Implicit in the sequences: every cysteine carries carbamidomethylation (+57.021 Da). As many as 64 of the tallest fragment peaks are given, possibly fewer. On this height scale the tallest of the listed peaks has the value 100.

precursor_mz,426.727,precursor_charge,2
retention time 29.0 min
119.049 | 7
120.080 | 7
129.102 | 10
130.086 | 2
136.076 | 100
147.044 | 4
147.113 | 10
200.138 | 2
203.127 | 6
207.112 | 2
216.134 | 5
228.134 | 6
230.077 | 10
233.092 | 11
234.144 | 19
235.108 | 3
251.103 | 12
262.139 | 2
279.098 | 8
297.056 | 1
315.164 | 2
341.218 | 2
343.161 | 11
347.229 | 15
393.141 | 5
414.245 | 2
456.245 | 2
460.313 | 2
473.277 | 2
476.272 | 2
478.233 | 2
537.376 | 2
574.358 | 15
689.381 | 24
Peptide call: YDNILSK - 0.99
Mods: none; Chemical formula: C38H61N9O13; Monoisotopic mass: 851.4389 Da; Bond coverage: 6 of 6; Residues whose order the peaks leave open: none
Matched peaks: 147.113 -> y1, 234.144 -> y2, 347.229 -> y3, 460.313 -> y4, 574.358 -> y5, 689.381 -> y6, 279.098 -> b2, 393.141 -> b3, 129.102 -> y1-H2O, 130.086 -> y1-NH3, 216.134 -> y2-H2O, 251.103 -> a2, 200.138 -> internal NI-CO, 228.134 -> internal NI, 230.077 -> internal DN, 341.218 -> internal NIL, 343.161 -> internal DNI, 456.245 -> internal DNIL, 136.076 -> immonium Y

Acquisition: Sample conditions: organism: Medusavirus; material: purified virus particles; extract: whole virion proteins, tryptic digest; genome: AP018495. The sample was digested using trypsin. The spectra were recorded on Q Exactive Plus.